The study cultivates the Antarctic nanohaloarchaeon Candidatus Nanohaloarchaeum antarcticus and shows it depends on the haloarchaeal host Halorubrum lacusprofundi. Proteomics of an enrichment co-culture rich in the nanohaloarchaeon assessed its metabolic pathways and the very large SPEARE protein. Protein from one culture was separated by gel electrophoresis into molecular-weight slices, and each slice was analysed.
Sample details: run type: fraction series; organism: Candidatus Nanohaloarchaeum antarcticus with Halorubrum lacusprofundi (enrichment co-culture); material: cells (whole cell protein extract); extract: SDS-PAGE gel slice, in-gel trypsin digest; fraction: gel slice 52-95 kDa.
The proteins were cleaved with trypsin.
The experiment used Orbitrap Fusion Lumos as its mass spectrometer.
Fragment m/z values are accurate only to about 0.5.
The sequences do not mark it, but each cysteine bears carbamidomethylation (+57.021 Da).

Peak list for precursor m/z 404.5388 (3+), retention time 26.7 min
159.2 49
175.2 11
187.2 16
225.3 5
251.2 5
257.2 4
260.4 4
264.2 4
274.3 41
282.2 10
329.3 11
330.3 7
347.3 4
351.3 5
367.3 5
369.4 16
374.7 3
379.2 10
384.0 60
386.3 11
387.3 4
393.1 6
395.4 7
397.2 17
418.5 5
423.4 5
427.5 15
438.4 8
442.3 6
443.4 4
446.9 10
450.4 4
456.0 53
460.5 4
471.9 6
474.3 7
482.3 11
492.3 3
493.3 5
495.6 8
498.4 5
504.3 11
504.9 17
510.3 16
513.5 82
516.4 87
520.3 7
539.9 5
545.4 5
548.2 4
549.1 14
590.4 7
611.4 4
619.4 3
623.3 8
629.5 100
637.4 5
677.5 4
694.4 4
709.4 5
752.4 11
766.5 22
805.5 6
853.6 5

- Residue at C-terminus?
  R = arginine.

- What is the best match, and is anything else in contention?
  {"DADGSHLIEVR": "99%"}

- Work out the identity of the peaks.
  {"629.5": "y5+", "516.4": "y4+", "513.5": "y9++", "384.0": "y6++", "456.0": "y8++", "159.2": "a2+", "274.3": "y2+", "766.5": "y6+", "510.3": "b10-H2O++", "187.2": "b2+", "427.5": "y7++", "549.1": "y10++", "386.3": "y3-NH3+", "175.2": "y1+", "504.3": "y9-H2O++", "446.9": "y8-H2O++", "853.6": "y7+", "498.4": "y4-H2O+", "257.2": "y2-NH3+"}